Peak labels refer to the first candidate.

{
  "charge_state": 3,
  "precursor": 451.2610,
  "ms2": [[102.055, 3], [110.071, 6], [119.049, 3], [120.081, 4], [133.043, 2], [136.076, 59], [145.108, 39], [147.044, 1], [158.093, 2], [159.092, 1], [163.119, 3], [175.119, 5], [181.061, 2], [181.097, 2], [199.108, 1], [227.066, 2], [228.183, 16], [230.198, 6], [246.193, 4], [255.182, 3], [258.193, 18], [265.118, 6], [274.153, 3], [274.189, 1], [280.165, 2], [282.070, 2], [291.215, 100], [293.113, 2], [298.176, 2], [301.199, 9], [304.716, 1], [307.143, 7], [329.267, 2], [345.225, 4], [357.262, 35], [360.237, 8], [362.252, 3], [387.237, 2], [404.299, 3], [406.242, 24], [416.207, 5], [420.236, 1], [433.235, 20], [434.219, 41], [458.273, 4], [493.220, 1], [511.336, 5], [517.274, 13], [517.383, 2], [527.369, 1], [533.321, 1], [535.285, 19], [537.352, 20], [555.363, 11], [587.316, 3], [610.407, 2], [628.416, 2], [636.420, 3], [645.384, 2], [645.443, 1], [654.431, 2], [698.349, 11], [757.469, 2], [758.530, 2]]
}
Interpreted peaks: y1 291.215, imm. Y 136.076, whole tag 145.108, b2 357.262, y2 406.242, b4-H2O 537.352, y3 535.285, b1 258.193, y3-H2O 517.274, y4 698.349, b4 555.363, int YE-CO 265.118, a1 230.198, b5-H2O 636.420, imm. E 102.055, int VPT-H2O 280.165, int YE 293.113, int PT-H2O 181.097, a2 329.267, b5 654.431, int VPT 298.176, a4 527.369, y1-NH3 274.189, int PT 199.108
Peptide call: [iTRAQ4plex]-IVPTVYEDK[iTRAQ4plex] 99%
Calculated monoisotopic mass: 1350.7639 Da
Share of listed intensity explained: 67%
Bonds covered: 7 of 8
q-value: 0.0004
Source protein: Endoplasmic reticulum-Golgi intermediate compartment protein 1 (Ergic1, Q9DC16)
Taxon: Mus musculus

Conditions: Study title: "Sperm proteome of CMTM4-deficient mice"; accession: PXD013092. The sample analysed here came from Mus musculus. Sample details: material: sperm; itraq mix: Cmtm4 knockout and wild type. Enzyme: trypsin. The measurements were made on Q Exactive.